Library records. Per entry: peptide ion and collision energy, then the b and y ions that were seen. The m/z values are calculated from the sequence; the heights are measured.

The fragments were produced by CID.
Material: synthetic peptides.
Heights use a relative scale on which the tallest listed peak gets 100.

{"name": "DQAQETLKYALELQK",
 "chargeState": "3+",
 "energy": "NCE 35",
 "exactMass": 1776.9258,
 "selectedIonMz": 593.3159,
 "mz": [244.093, 259.153, 275.171, 315.130, 315.695, 351.213, 388.255, 432.745, 443.188, 457.733, 496.792, 517.298, 539.264, 553.334, 572.231, 574.783, 603.858, 630.382, 631.325, 668.380, 673.279, 695.846, 701.419, 732.409, 752.388, 767.927, 786.363, 816.417, 831.957, 864.483, 914.458, 992.578, 1077.521, 1105.662, 1148.558, 1206.709, 1261.642, 1335.752, 1390.685, 1503.769],
 "intensity": [7, 1, 1, 2, 1, 1, 1, 1, 1, 1, 2, 4, 2, 1, 1, 3, 2, 8, 4, 7, 1, 2, 4, 17, 1, 100, 2, 3, 1, 4, 1, 1, 1, 1, 1, 1, 1, 1, 1, 1],
 "ann": ["b2", "y4^2", "y2", "b3", "y5^2", "y6^2", "y3", "y7^2", "b4", "b8^2", "y8^2", "y4", "b9^2", "y9^2", "b5", "b10^2", "y10^2", "y5", "b11^2", "y11^2", "b6", "b12^2", "y6", "y12^2", "b13^2", "y13^2", "b7", "b14^2", "y14^2", "y7", "b8", "y8", "b9", "y9", "b10", "y10", "b11", "y11", "b12", "b13"]}

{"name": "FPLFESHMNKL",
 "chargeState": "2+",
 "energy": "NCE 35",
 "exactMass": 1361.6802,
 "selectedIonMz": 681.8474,
 "mz": [245.128, 260.197, 358.213, 365.189, 374.240, 495.231, 503.245, 505.280, 505.281, 552.253, 559.787, 608.313, 616.300, 634.324, 642.339, 721.356, 729.371, 858.414, 858.414, 989.455, 1005.482, 1103.498, 1118.566, 1215.619],
 "intensity": [11, 4, 8, 6, 9, 3, 7, 18, 18, 26, 31, 58, 100, 10, 10, 1, 5, 14, 14, 11, 19, 10, 11, 2],
 "ann": ["b2", "y2", "b3", "y6^2", "y3", "b8^2", "y8^2", "y4", "b4", "b9^2", "y9^2", "y10^2", "b10^2", "b5", "y5", "b6", "y6", "y7", "b7", "b8", "y8", "b9", "y9", "y10"]}

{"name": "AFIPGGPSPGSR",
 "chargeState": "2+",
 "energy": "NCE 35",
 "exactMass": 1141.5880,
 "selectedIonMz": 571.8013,
 "mz": [219.113, 262.151, 319.172, 329.169, 332.197, 406.206, 416.225, 429.250, 462.749, 486.271, 503.257, 536.283, 543.293, 600.310, 640.345, 657.331, 714.353, 727.377, 811.406, 881.452, 924.490, 968.484, 1071.558],
 "intensity": [11, 1, 1, 1, 16, 100, 2, 1, 11, 2, 1, 1, 4, 4, 1, 2, 2, 1, 58, 1, 1, 1, 1],
 "ann": ["b2", "y2", "y3", "y7^2", "b3", "y9^2", "y4", "b4", "y10^2", "b5", "y5", "y11^2", "b6", "y6", "b7", "y7", "y8", "b8", "y9", "b10", "y10", "b11", "y11"]}

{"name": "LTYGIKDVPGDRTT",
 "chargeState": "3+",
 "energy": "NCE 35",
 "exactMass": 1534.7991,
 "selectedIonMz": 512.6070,
 "mz": [215.139, 221.113, 275.135, 323.661, 338.705, 373.196, 377.214, 378.202, 396.219, 435.224, 445.753, 492.241, 494.279, 494.757, 522.790, 548.308, 549.263, 551.299, 579.809, 580.303, 646.315, 658.354, 661.341, 676.403, 708.878, 711.865, 745.384, 791.430, 860.411, 890.498, 988.506, 1044.572],
 "intensity": [7, 1, 1, 81, 1, 2, 1, 1, 3, 1, 17, 3, 9, 9, 1, 3, 14, 2, 14, 14, 38, 1, 100, 2, 2, 9, 1, 7, 1, 27, 1, 1],
 "ann": ["b2", "y2", "y5^2", "y6^2", "b6^2", "y7^2", "y3", "b3", "b7^2", "b4", "b8^2", "y4", "b9^2", "y9^2", "b10^2", "b5", "y5", "y10^2", "y11^2", "b11^2", "y6", "b12^2", "y12^2", "b6", "b13^2", "y13^2", "y7", "b7", "y8", "b8", "y9", "b10"]}

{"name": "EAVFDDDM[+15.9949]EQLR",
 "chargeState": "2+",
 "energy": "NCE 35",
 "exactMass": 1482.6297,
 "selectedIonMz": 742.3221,
 "mz": [288.203, 300.155, 404.187, 416.262, 447.224, 461.700, 519.214, 545.304, 562.251, 592.748, 642.282, 677.278, 677.801, 692.340, 792.305, 807.367, 922.393, 939.340, 1037.420, 1068.383, 1184.489, 1196.441, 1283.557, 1309.525, 1354.594],
 "intensity": [15, 13, 1, 13, 5, 1, 3, 20, 6, 72, 47, 7, 7, 17, 3, 22, 49, 5, 100, 3, 76, 7, 3, 10, 1],
 "ann": ["y2", "b3", "y6^2", "y3", "b4", "y7^2", "y8^2", "y4", "b5", "y9^2", "y10^2", "b6", "y11^2", "y5", "b7", "y6", "y7", "b8", "y8", "b9", "y9", "b10", "y10", "b11", "y11"]}

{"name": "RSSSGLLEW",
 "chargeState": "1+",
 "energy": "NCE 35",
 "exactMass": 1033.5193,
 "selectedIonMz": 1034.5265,
 "mz": [331.172, 334.140, 418.204, 447.224, 475.226, 560.308, 588.310, 617.329, 701.394, 704.361, 791.393, 830.437, 878.425],
 "intensity": [1, 1, 2, 1, 3, 4, 5, 1, 15, 1, 1, 100, 1],
 "ann": ["b3", "y2", "b4", "y3", "b5", "y4", "b6", "y5", "b7", "y6", "y7", "b8", "y8"]}

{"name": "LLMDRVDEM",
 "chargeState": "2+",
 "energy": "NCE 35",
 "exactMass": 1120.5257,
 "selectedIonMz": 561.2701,
 "mz": [227.175, 279.101, 315.176, 325.152, 358.216, 394.128, 422.223, 448.186, 473.243, 486.745, 493.196, 504.728, 629.344, 649.297, 728.412, 764.324, 843.439, 895.365, 972.482, 1008.449],
 "intensity": [27, 6, 1, 1, 2, 5, 2, 7, 11, 16, 4, 5, 8, 5, 18, 20, 25, 100, 35, 5],
 "ann": ["b2", "y2", "b5^2", "y5^2", "b3", "y3", "b7^2", "y7^2", "b4", "b8^2", "y4", "y8^2", "b5", "y5", "b6", "y6", "b7", "y7", "b8", "y8"]}

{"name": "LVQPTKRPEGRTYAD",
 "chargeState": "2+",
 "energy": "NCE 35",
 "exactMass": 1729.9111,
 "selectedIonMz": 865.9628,
 "mz": [341.218, 368.145, 438.271, 460.787, 525.309, 532.760, 539.319, 553.819, 596.807, 625.294, 631.870, 667.414, 682.315, 682.394, 695.857, 759.887, 763.926, 799.444, 809.421, 811.358, 823.515, 908.411, 1049.610, 1064.512, 1106.632, 1192.607, 1363.781, 1390.707, 1518.766],
 "intensity": [5, 3, 1, 1, 1, 4, 1, 3, 9, 5, 18, 2, 81, 81, 36, 11, 16, 95, 33, 4, 22, 30, 100, 5, 2, 1, 1, 2, 1],
 "ann": ["b3", "y3", "b4", "b8^2", "b9^2", "y9^2", "b5", "b10^2", "y10^2", "y5", "b11^2", "b6", "y6", "b12^2", "y12^2", "y13^2", "b13^2", "b14^2", "y14^2", "y7", "b7", "y8", "b9", "y9", "b10", "y10", "b12", "y12", "y13"]}

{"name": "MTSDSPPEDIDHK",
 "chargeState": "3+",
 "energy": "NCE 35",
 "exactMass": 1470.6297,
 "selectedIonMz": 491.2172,
 "mz": [142.589, 147.113, 200.103, 233.095, 256.645, 284.172, 314.158, 320.127, 378.680, 399.199, 427.206, 435.154, 475.733, 512.283, 519.249, 522.186, 576.762, 619.239, 620.278, 627.310, 663.269, 670.802, 716.292, 756.352, 845.335, 853.405, 950.458, 960.362, 1037.490, 1152.517, 1239.549],
 "intensity": [1, 1, 1, 15, 1, 1, 1, 1, 1, 2, 1, 3, 14, 1, 13, 1, 8, 1, 90, 2, 1, 100, 1, 2, 1, 2, 1, 1, 1, 1, 1],
 "ann": ["y2^2", "y1", "y3^2", "b2", "y4^2", "y2", "y5^2", "b3", "y6^2", "y3", "y7^2", "b4", "y8^2", "y4", "y9^2", "b5", "y10^2", "b6", "y11^2", "y5", "b12^2", "y12^2", "b7", "y6", "b8", "y7", "y8", "b9", "y9", "y10", "y11"]}

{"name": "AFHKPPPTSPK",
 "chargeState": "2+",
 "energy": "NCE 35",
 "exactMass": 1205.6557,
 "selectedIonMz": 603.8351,
 "mz": [244.166, 331.198, 356.172, 484.267, 494.782, 529.298, 568.317, 626.351, 723.404, 851.499, 876.473, 963.505],
 "intensity": [2, 1, 29, 53, 20, 1, 1, 7, 100, 17, 2, 5],
 "ann": ["y2", "y3", "b3", "b4", "y9^2", "y5", "y10^2", "y6", "y7", "y8", "b8", "b9"]}

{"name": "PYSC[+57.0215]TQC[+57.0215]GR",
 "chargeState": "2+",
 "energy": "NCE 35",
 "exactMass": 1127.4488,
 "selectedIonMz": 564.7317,
 "mz": [175.119, 232.140, 260.618, 261.123, 311.142, 348.155, 391.158, 392.171, 508.186, 516.205, 520.230, 609.234, 621.277, 737.292, 781.308, 868.340, 897.323, 954.344, 1031.403],
 "intensity": [2, 4, 1, 20, 1, 13, 3, 14, 7, 28, 16, 3, 29, 4, 27, 100, 1, 1, 17],
 "ann": ["y1", "y2", "y4^2", "b2", "y5^2", "b3", "y6^2", "y3", "b4", "y8^2", "y4", "b5", "y5", "b6", "y6", "y7", "b7", "b8", "y8"]}

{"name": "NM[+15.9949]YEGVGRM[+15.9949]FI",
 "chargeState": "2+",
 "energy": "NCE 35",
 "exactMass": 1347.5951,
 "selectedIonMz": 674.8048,
 "mz": [262.086, 279.170, 320.168, 398.213, 425.149, 426.206, 462.206, 462.734, 535.723, 544.266, 554.192, 582.307, 609.258, 611.213, 617.783, 639.328, 710.281, 738.397, 767.303, 795.418, 923.404, 924.461, 1070.439, 1087.524, 1217.508],
 "intensity": [38, 8, 1, 1, 16, 11, 3, 1, 30, 22, 25, 11, 73, 71, 27, 100, 24, 10, 3, 60, 16, 31, 18, 48, 1],
 "ann": ["b2", "y2", "y5^2", "y7^2", "b3", "y3", "b8^2", "y8^2", "b9^2", "y9^2", "b4", "y4", "b10^2", "b5", "y10^2", "y5", "b6", "y6", "b7", "y7", "b8", "y8", "b9", "y9", "b10"]}

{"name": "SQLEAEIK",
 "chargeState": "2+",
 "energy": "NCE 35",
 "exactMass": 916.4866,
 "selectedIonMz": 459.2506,
 "mz": [147.113, 216.098, 260.197, 295.163, 329.182, 389.239, 415.735, 529.262, 589.319, 658.304, 702.403, 771.388, 830.462],
 "intensity": [2, 42, 10, 1, 11, 3, 2, 1, 25, 5, 100, 4, 1],
 "ann": ["y1", "b2", "y2", "y5^2", "b3", "y3", "y7^2", "b5", "y5", "b6", "y6", "b7", "y7"]}

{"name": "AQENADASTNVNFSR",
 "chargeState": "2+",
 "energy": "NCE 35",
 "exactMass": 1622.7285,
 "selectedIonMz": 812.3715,
 "mz": [262.151, 329.146, 409.219, 419.214, 443.188, 498.249, 514.226, 523.262, 591.281, 622.331, 629.253, 648.302, 700.290, 712.824, 736.374, 776.853, 787.322, 837.421, 888.369, 924.453, 995.490, 1002.412, 1101.481, 1110.517, 1181.555, 1215.524, 1295.597, 1362.592, 1424.640, 1449.624],
 "intensity": [11, 6, 19, 1, 5, 1, 20, 83, 1, 25, 21, 1, 23, 20, 38, 4, 15, 51, 17, 100, 58, 8, 33, 70, 23, 8, 23, 11, 17, 3],
 "ann": ["y2", "b3", "y3", "y7^2", "b4", "y9^2", "b5", "y4", "y11^2", "y5", "b6", "y12^2", "b7", "y13^2", "y6", "y14^2", "b8", "y7", "b9", "y8", "y9", "b10", "b11", "y10", "y11", "b12", "y12", "b13", "y13", "b14"]}